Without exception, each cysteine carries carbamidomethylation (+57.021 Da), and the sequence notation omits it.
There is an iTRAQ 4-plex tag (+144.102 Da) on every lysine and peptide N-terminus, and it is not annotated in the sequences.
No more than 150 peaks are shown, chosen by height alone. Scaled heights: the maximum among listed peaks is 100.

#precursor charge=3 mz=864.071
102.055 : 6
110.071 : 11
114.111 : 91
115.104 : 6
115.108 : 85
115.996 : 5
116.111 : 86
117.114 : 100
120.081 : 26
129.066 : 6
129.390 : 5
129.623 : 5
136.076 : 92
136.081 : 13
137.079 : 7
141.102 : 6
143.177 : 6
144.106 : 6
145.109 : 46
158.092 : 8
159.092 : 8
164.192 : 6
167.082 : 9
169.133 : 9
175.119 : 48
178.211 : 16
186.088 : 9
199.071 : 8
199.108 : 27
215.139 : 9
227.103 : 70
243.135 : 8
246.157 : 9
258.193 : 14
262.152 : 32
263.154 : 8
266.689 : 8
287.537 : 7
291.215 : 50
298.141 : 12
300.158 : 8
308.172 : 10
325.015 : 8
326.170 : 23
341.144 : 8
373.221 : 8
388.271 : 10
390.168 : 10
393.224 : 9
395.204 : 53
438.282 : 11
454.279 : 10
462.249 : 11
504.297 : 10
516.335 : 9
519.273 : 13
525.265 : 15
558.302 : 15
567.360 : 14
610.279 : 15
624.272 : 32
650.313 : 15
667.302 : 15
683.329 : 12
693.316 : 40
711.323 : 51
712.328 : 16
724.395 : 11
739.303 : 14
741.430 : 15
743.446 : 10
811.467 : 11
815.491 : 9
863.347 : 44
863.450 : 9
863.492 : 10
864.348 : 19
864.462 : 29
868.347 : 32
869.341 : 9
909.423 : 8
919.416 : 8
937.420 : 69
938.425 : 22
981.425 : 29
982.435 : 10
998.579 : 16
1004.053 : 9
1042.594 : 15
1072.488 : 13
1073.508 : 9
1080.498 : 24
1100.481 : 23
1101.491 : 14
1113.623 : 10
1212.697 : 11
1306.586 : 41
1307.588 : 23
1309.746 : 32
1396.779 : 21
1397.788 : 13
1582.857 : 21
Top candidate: TFCGTPEYLAPEVLEDNDYGR
Estimated probability: 0.99
Molecular formula: C111[13C]3H168N27[15N]O39S
Theoretical neutral mass: 2589.1815 Da
Bond coverage: 14 of 20
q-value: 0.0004
Neutral mass: 2589.191 Da
Matched peaks:
mz,ion
102.055,immonium E
114.111,reporter
115.104,reporter
115.108,reporter
116.111,reporter
117.114,reporter
120.081,immonium F
136.076,immonium Y
137.079,immonium Y M+1
145.109,whole tag
158.092,y1-17
175.119,y1
199.108,int TP
215.139,int LE-28
227.103,int PE
243.135,int LE
246.157,b1
298.141,int APE
326.170,int PEV
390.168,int PEY
393.224,b2
395.204,y3
525.265,a3
610.279,b4
624.272,y5
683.329,a5
693.316,b5-18
711.323,b5
712.328,b5 M+1
739.303,y6
868.347,y7
909.423,a7
919.416,b7-18
937.420,b7
938.425,b7 M+1
981.425,y8
982.435,y8 M+1
1072.488,a8
1080.498,y9
1100.481,b8
1101.491,b8 M+1
1306.586,y11
1307.588,y11 M+1

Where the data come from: This sample is of Mus musculus origin. Sample details: material: sperm; itraq mix: Cmtm4 knockout and wild type. Protease for the digest: trypsin. What were the spectra measured on? Q Exactive.